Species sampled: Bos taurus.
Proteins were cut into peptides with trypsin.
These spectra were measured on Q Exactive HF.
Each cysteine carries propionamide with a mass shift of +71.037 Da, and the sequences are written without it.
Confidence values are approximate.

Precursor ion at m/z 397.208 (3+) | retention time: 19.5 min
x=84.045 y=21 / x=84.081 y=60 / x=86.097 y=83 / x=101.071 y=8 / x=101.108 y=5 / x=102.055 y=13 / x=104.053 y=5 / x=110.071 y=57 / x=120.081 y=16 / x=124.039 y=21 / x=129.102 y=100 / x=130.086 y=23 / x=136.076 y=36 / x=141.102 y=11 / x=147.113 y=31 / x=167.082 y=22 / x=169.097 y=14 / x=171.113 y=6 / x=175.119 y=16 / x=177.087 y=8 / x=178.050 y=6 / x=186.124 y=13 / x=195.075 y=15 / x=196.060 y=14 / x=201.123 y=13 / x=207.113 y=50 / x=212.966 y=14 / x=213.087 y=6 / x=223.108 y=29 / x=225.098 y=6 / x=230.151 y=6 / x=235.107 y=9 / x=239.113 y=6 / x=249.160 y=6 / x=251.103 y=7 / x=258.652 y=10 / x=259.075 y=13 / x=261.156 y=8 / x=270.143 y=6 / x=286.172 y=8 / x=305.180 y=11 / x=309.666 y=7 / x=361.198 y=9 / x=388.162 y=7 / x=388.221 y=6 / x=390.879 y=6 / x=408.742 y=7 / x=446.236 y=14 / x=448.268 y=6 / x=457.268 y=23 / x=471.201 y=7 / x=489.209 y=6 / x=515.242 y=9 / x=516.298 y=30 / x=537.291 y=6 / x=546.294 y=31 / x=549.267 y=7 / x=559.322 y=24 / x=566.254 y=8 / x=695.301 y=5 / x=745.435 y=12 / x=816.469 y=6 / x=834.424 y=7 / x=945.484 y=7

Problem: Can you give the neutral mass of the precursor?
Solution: 1188.602 Da, i.e. (m/z − 1.00728) × 3.

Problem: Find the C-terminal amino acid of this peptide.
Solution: That is arginine (R).

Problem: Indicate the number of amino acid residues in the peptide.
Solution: Number of residues: 10.

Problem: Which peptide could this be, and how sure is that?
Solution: EM[+15.9949]PATKPLMR
Confidence in the match: 99%

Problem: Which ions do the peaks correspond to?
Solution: {"84.045": "E-H2O immonium", "84.081": "K-NH3 immonium", "86.097": "L/I immonium", "101.108": "K immonium", "102.055": "a1", "104.053": "M immonium", "175.119": "y1", "213.087": "b2-CH4SO", "258.652": "y4 2+", "259.075": "b2-H2O", "270.143": "PAT internal", "305.180": "y8 3+", "408.742": "y7 2+", "457.268": "y8 2+", "516.298": "y4", "745.435": "y6", "816.469": "y7"}